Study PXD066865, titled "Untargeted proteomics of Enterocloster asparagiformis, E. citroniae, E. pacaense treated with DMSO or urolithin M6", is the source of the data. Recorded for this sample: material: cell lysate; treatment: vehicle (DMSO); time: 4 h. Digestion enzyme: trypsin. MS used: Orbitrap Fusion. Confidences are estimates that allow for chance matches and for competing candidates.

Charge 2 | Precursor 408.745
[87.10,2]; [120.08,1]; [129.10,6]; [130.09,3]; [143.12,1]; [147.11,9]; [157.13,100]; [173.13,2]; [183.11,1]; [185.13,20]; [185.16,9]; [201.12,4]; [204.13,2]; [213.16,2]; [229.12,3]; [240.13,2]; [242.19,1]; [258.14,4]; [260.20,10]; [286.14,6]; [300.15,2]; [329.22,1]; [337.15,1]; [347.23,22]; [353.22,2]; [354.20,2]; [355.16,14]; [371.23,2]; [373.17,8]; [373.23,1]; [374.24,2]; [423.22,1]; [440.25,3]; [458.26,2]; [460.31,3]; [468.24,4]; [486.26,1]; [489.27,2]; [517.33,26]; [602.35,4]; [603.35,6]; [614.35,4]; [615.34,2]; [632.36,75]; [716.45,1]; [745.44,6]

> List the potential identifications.
ALDGISLK
Reliability: 99%

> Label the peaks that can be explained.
{"147.11": "y1 +K", "260.20": "y2 +L", "347.23": "y3 +S", "460.31": "y4 +I", "517.33": "y5 +G", "632.36": "y6 +D", "745.44": "y7 +L", "373.23": "y7^2", "185.13": "b2 +AL", "300.15": "b3 +D", "129.10": "y1-H2O", "130.09": "y1-NH3", "242.19": "y2-H2O", "329.22": "y3-H2O", "614.35": "y6-H2O", "157.13": "a2", "173.13": "internal IS-CO", "183.11": "internal IS-H2O", "201.12": "internal IS", "229.12": "internal LD", "240.13": "internal GIS-H2O", "258.14": "internal GIS", "286.14": "internal LDG", "371.23": "internal GISL", "373.17": "internal DGIS"}